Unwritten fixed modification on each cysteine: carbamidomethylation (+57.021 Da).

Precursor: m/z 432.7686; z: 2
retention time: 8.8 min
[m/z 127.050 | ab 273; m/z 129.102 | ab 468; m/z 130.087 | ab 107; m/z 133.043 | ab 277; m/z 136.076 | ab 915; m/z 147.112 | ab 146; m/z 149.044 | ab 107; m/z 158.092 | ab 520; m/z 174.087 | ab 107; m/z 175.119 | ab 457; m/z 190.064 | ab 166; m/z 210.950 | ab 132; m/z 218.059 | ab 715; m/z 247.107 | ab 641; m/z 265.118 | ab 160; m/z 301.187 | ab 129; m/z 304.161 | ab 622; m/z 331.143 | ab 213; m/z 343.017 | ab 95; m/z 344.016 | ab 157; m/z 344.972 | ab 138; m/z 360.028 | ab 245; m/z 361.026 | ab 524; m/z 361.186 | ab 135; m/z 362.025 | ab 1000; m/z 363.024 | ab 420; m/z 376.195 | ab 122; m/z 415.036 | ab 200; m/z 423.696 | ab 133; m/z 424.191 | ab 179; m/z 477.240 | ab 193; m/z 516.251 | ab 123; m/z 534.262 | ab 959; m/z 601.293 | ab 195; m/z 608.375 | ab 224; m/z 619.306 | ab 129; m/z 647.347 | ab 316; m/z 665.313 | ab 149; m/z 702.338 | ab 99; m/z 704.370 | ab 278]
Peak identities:
147.112 y1
301.187 y3
608.375 y6
129.102 y1-H2O
130.087 y1-NH3
Call: KQPPLPGK, probability 90%
Modified residues: none; Molecular formula: C40H69N11O10; Theoretical neutral mass: 863.5229 Da; Species: Mus musculus; Measured neutral mass: 863.523 Da; Residues the ladder does not order: K1-Q2, P3-L5, P6-G7

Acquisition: Sampled organism(s): Mus musculus. Sample conditions: material: prostate tissue small extracellular vesicles; extract: ultracentrifugation with iodixanol density cushion. Digestion of the proteins employed trypsin. Recorded with HCD fragmentation (instrument: Q Exactive HF).